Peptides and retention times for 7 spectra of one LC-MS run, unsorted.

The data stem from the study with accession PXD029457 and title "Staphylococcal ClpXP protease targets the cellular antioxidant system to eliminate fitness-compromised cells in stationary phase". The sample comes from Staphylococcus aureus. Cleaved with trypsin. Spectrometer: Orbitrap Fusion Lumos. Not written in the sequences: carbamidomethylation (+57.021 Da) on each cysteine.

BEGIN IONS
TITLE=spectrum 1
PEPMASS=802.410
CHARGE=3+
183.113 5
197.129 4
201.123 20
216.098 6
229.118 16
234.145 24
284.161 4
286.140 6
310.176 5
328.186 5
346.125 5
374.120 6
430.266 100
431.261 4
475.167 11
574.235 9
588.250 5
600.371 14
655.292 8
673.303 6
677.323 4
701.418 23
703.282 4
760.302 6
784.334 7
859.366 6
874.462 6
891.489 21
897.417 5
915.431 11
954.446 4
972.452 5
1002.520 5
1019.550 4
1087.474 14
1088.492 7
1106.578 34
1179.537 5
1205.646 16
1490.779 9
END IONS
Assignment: EVVTDEEIGDIVSQW[Trp->Kynurenin]TGIPVSK, probability 0.90
Peak identities:
int(PV) 197.129
a2+ 201.123
int(SQ) 216.098
b2+ 229.118
y2+ 234.145
int(PVS) 284.161
int(IGD) 286.140
b3-H2O+ 310.176
b3+ 328.186
int(TDE) 346.125
int(DEE) 374.120
y4+ 430.266
int(TDEE) 475.167
y6+ 600.371
b6-H2O+ 655.292
b6+ 673.303
y7+ 701.418
b7-H2O+ 784.334
y8-NH3+ 874.462
y8+ 891.489
b8-H2O+ 897.417
b8+ 915.431
b9-H2O+ 954.446
b9+ 972.452
y9-NH3+ 1002.520
y9+ 1019.550
b10+ 1087.474
y10+ 1106.578
y11+ 1205.646
y14+ 1490.779
RT: 130.0 min

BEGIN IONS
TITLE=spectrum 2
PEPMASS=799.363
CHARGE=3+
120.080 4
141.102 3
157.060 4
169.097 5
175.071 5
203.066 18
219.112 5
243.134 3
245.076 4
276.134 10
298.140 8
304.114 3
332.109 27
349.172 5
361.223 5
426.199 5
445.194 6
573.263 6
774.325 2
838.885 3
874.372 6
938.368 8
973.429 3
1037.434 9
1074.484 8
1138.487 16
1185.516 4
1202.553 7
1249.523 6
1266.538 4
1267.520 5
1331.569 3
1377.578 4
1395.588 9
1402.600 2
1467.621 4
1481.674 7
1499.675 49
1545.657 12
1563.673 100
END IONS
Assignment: SDELFAGLPAEQTVW[Dioxidation]M[Oxidation]SHSDK, probability 0.90
Peak identities:
immonium F 120.080
int(PA-CO) 141.102
int(PA) 169.097
a2+ 175.071
b2+ 203.066
int(FA) 219.112
int(EL) 243.134
int(DE) 245.076
int(FAG) 276.134
int(PAE) 298.140
a3+ 304.114
b3+ 332.109
y3+ 349.172
int(PAEQ) 426.199
b4+ 445.194
y5+ 573.263
y14++ 838.885
y7-CH4SO+ 874.372
y7+ 938.368
y8+ 1037.434
y9-CH4SO+ 1074.484
y9+ 1138.487
y10-NH3+ 1249.523
y10+ 1266.538
y11-H2O+ 1377.578
y11+ 1395.588
y13-CH4SO+ 1499.675
y13-H2O+ 1545.657
y13+ 1563.673
RT: 80.6 min

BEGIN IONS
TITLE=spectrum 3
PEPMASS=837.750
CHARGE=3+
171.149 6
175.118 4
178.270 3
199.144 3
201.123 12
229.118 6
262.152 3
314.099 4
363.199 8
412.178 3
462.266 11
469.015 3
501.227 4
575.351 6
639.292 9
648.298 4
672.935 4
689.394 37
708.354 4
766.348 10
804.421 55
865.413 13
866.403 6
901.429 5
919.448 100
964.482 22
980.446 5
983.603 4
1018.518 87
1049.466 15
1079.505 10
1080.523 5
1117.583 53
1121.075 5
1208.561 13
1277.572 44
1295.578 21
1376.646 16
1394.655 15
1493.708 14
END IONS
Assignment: DLSNAGAHVVDESVVVDN[Deamidated]NIVTSR, probability 0.95
Peak identities:
int(VV-CO) 171.149
y1+ 175.118
int(VV) 199.144
a2+ 201.123
b2+ 229.118
y2+ 262.152
y3+ 363.199
b4-H2O+ 412.178
y4+ 462.266
b5+ 501.227
y5+ 575.351
b13-H2O++ 639.292
b13++ 648.298
y6+ 689.394
y13-NH3++ 708.354
b8+ 766.348
y7+ 804.421
b9+ 865.413
y8-H2O+ 901.429
y8+ 919.448
b10+ 964.482
y9+ 1018.518
b11+ 1079.505
y10+ 1117.583
b12+ 1208.561
b13-H2O+ 1277.572
b13+ 1295.578
b14-H2O+ 1376.646
b14+ 1394.655
b15+ 1493.708
RT: 75.7 min

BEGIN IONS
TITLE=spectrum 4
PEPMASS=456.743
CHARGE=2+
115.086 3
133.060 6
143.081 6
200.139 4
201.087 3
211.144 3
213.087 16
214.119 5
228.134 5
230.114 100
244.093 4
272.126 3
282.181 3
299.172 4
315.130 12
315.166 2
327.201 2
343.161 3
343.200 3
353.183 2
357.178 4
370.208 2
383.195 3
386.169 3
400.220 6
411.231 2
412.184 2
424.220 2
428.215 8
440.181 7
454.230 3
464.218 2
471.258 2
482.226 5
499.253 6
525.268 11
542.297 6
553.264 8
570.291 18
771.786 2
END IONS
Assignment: AAAENIIPN, probability 0.99
Peak identities:
a2+ 115.086
y1+ 133.060
b2+ 143.081
int(NI-CO) 200.139
int(AE) 201.087
int(IP) 211.144
y2-NH3+ 213.087
b3+ 214.119
int(NI) 228.134
y2+ 230.114
int(EN) 244.093
int(AAE) 272.126
int(AEN) 315.130
a4+ 315.166
b4+ 343.161
y3+ 343.200
int(ENI) 357.178
int(AAEN) 386.169
int(AENI) 428.215
b5-NH3+ 440.181
a6+ 542.297
b6-NH3+ 553.264
b6+ 570.291
RT: 40.4 min

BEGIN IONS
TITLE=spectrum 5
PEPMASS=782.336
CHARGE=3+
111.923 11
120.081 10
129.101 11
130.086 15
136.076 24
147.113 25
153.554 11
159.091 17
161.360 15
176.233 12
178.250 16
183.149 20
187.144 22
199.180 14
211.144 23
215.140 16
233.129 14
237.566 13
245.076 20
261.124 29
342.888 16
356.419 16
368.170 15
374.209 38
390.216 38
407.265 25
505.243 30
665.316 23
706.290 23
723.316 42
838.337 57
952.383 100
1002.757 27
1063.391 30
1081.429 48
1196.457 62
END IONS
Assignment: YPIITIEDGM[Oxidation]DENDW[Dioxidation]DGWK, probability 0.90
Peak identities:
y1-H2O+ 129.101
y1-NH3+ 130.086
immonium Y 136.076
y1+ 147.113
immonium W 159.091
int(PI-CO) 183.149
int(IT-CO) 187.144
int(PI) 211.144
int(IT) 215.140
a2+ 233.129
int(ED) 245.076
b2+ 261.124
b3+ 374.209
y3+ 390.216
y4+ 505.243
y5-NH3+ 706.290
y5+ 723.316
y6+ 838.337
y7+ 952.383
y8+ 1081.429
y9+ 1196.457
RT: 111.5 min

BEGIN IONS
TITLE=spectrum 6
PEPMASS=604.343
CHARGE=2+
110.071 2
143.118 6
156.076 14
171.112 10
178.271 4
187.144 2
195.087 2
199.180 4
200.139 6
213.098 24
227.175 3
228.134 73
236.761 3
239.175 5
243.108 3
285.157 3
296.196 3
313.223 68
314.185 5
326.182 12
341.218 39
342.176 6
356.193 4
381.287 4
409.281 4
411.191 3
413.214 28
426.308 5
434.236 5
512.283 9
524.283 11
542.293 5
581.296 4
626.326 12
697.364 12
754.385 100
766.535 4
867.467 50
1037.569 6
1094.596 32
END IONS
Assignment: IGGLIGANVSIGH, probability 0.99
Peak identities:
immonium H 110.071
a2+ 143.118
y1+ 156.076
b2+ 171.112
y2-H2O+ 195.087
int(LI-CO) 199.180
a3+ 200.139
y2+ 213.098
int(LI) 227.175
b3+ 228.134
int(GAN) 243.108
int(ANV) 285.157
a4+ 313.223
y3+ 326.182
b4+ 341.218
int(GANV) 342.176
int(IGAN) 356.193
y4+ 413.214
y9++ 434.236
y5+ 512.283
y6+ 626.326
y7+ 697.364
y8+ 754.385
y9+ 867.467
y11+ 1037.569
y12+ 1094.596
RT: 64.2 min

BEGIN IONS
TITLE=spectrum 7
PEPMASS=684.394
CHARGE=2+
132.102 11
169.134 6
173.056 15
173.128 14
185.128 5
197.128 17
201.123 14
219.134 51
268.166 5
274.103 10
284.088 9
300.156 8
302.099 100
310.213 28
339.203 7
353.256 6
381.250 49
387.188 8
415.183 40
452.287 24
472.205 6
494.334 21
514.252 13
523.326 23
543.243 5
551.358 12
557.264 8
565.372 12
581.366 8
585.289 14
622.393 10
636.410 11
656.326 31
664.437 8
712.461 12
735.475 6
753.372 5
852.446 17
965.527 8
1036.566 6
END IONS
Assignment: DGEIVAAPVLALSL, probability 0.99
Peak identities:
y1+ 132.102
int(PV-CO) 169.134
b2+ 173.056
int(LA) 185.128
int(PV) 197.128
y2-H2O+ 201.123
y2+ 219.134
int(APV) 268.166
a3+ 274.103
b3-H2O+ 284.088
int(GEI) 300.156
b3+ 302.099
int(PVL) 310.213
int(VAAP) 339.203
int(APVL) 381.250
a4+ 387.188
b4+ 415.183
int(PVLAL) 494.334
b5+ 514.252
int(PVLALS) 581.366
b6+ 585.289
b7+ 656.326
y7+ 712.461
b8+ 753.372
b9+ 852.446
b10+ 965.527
b11+ 1036.566
RT: 140.2 min